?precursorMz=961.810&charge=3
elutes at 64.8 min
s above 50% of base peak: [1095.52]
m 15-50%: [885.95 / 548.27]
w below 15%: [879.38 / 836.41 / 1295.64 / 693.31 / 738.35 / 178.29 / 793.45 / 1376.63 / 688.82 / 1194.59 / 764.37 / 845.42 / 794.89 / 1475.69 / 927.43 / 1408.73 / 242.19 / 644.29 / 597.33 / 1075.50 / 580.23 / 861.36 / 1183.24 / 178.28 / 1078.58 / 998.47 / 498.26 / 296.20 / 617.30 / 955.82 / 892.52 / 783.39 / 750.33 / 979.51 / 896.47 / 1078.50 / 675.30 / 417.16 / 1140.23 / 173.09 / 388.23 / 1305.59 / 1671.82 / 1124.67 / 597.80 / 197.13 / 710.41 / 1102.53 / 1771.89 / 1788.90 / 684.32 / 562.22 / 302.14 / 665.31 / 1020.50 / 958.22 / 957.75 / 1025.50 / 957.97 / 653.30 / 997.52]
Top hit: TAEDYLGEPVTEAVITVPAYFNDAQR(me) [0.60]; or TAEDYLGEPVTEAVITVPAYFND(me)AQR [0.25]
The fragments leave the site open.
Organism: Escherichia coli; Precursor neutral mass: 2882.408 Da
Identified fragments under the best match: y3 = 388.23; y5 = 617.30; y6 = 764.37; y7 = 927.43; y8 = 998.47; y9 = 1095.52; y9++ = 548.27; y10 = 1194.59; y10++ = 597.80; y11 = 1295.64; y12 = 1408.73; b2 = 173.09; b3 = 302.14; b4 = 417.16; b5 = 580.23; b6 = 693.31; b7 = 750.33; b8 = 879.38; b10 = 1075.50; b12 = 1305.59; b13 = 1376.63; b14 = 1475.69; b17 = 1788.90; y9-NH3 = 1078.50; b5-H2O = 562.22; b6-H2O = 675.30; b8-H2O = 861.36; b16-H2O = 1671.82; a6 = 665.31; internal PV = 197.13; internal PVTEA = 498.26; internal PVTEAV = 597.33

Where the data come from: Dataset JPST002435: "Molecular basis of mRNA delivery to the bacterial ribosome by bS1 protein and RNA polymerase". Biological source: Escherichia coli. Experimental condition: fraction: peptide SEC fraction 6. Protease for the digest: trypsin. Mass spectrometer Orbitrap Fusion Lumos, fragmentation HCD.